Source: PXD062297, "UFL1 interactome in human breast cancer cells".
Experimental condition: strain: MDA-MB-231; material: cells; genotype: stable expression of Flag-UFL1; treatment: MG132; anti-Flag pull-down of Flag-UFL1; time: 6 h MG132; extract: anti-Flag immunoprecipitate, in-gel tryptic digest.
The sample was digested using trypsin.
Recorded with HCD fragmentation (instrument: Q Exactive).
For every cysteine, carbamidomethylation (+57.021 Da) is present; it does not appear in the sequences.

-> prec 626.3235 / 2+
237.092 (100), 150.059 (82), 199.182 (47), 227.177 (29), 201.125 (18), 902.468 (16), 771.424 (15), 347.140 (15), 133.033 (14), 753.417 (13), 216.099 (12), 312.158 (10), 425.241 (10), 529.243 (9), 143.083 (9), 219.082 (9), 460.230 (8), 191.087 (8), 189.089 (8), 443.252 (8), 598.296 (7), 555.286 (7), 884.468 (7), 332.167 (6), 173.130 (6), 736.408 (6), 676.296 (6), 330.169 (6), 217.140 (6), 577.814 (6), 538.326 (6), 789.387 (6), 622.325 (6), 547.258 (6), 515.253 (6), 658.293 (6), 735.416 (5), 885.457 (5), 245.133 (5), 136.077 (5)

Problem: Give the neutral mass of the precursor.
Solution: The value is 1250.632 Da, the product of (m/z − 1.00728) and 2.

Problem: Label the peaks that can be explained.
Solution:
150.059,y1+
173.130,internal SL-CO
199.182,a2+
201.125,internal SL
216.099,internal SQ
217.140,internal ML-CO
219.082,y2-H2O+
227.177,b2+
237.092,y2+
245.133,internal ML
312.158,internal IES-H2O
330.169,internal IES
332.167,y3-H2O+
347.140,internal SQM
425.241,b4-H2O+
443.252,b4+
538.326,b5-H2O+
753.417,b7-H2O+
771.424,b7+
884.468,b8-H2O+
902.468,b8+

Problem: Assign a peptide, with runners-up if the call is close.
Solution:
#1 LIESLSQMLSM (prob. 99%)

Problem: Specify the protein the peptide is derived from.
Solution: Sequestosome-1 (SQSTM1, Q13501), residues 394 to 404.

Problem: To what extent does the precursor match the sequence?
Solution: Calculated m/z: 626.3198; error: +5.9 ppm.